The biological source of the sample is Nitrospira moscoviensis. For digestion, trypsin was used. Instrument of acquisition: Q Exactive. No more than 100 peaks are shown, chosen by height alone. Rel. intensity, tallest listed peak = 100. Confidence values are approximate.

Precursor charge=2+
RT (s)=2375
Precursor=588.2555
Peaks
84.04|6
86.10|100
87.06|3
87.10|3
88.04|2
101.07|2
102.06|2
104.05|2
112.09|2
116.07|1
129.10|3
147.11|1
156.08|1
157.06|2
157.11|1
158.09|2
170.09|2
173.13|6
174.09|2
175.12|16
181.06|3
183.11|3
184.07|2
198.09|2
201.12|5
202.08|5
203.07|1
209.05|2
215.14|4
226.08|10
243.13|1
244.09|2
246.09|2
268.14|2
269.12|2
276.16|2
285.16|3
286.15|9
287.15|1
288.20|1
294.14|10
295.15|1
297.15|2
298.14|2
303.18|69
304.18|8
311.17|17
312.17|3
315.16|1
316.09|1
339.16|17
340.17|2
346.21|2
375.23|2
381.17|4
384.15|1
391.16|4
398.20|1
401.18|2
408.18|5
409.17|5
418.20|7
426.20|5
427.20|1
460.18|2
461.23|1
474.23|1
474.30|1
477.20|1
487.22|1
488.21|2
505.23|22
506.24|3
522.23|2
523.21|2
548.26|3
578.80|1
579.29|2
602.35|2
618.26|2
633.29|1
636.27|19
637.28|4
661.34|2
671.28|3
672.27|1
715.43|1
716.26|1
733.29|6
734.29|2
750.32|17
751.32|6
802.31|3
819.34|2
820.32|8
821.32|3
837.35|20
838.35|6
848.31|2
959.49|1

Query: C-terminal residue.
Arginine, R.

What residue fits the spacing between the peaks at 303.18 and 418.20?
The separation is 115.02, consistent with aspartate (D) at residue mass 115.03.

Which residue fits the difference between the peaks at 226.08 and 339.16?
The spacing of 113.08 matches leucine or isoleucine (L/I), whose residue mass is 113.08.

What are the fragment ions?
y1 +R 175.12
y2 +Q 303.18
y3 +D 418.20
y4 +S 505.23
y5 +M 636.27
y6 +N 750.32
y7 +S 837.35
b2 +[Gln->pyro-Glu]-QN 226.08
b3 +L 339.16
b4 +S 426.20
b6 +NM 671.28
y1-H2O 157.11
y1-NH3 158.09
y2-H2O 285.16
y2-NH3 286.15
y3-NH3 401.18
y4-H2O 487.22
y4-NH3 488.21
y5-H2O 618.26
y6-NH3 733.29
y7-H2O 819.34
y7-NH3 820.32
b2-NH3 209.05
b4-H2O 408.18
b4-NH3 409.17
b5-H2O 522.23
b5-NH3 523.21
a1 84.04
a2 198.09
a3 311.17
a4 398.20
internal LS-CO 173.13
internal SN-CO 174.09
internal LS-H2O 183.11
internal SN-H2O 184.07
internal LS 201.12
internal SN 202.08
internal SD 203.07
internal DQ 244.09
internal NM 246.09
internal NLS-H2O 297.15
internal NLS 315.16
imm(L/I) 86.10
imm(N) 87.06
imm(D) 88.04
imm(Q) 101.07
imm(M) 104.05
imm(R-NH3) 112.09
imm(L/I) isotope 87.10
y2-NH3 isotope 287.15
y2 isotope 304.18
a3 isotope 312.17
b3 isotope 340.17
b4 isotope 427.20
y4 isotope 506.24
y5 isotope 637.28
b6 isotope 672.27
y6 isotope 751.32
y7-NH3 isotope 821.32
y7 isotope 838.35

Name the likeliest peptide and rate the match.
[Gln->pyro-Glu]-QNLSNMSDQR
Conf.: 99%
Alternative assignments: n/a

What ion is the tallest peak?
m/z 86.10 is labelled imm(L/I), which refers to the immonium ion of leucine or isoleucine.

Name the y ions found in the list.
y1, y2, y3, y4, y5, y6 and y7.